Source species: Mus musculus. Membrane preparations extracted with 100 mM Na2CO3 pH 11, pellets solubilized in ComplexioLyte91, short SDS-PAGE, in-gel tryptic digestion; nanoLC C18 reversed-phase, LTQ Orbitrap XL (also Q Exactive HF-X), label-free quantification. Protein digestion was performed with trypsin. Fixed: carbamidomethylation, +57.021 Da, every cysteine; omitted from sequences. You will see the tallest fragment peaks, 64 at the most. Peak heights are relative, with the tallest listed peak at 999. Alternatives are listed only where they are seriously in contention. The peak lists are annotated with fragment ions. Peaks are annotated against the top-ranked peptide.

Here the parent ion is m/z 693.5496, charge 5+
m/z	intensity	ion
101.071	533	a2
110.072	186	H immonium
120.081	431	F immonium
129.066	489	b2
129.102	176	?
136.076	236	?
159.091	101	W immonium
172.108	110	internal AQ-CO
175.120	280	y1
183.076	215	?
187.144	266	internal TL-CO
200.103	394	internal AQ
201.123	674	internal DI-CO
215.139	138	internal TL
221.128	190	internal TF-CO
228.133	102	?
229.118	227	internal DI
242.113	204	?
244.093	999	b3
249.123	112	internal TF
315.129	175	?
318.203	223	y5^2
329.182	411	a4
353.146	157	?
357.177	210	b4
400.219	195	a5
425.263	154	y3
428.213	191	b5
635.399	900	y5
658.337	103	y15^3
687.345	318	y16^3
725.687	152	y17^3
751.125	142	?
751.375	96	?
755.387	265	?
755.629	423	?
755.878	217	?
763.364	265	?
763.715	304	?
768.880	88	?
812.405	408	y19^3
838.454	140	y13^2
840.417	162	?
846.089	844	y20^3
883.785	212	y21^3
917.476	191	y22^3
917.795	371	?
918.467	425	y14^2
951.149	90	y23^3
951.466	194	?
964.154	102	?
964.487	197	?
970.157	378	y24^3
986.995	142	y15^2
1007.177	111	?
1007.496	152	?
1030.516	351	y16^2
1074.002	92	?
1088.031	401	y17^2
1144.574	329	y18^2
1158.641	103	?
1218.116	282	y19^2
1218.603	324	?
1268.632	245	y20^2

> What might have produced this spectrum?
1) GADIAQGTTLTFLDSHCEVNRDWLQPLLHR | 99%

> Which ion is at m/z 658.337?
The ion y15^3 accounts for m/z 658.337: the last 15 residues (HCEVNRDWLQPLLHR), charge 3+.

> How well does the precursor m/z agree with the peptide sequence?
Taking 693.5493 as the calculated m/z, the error equals +0.4 ppm.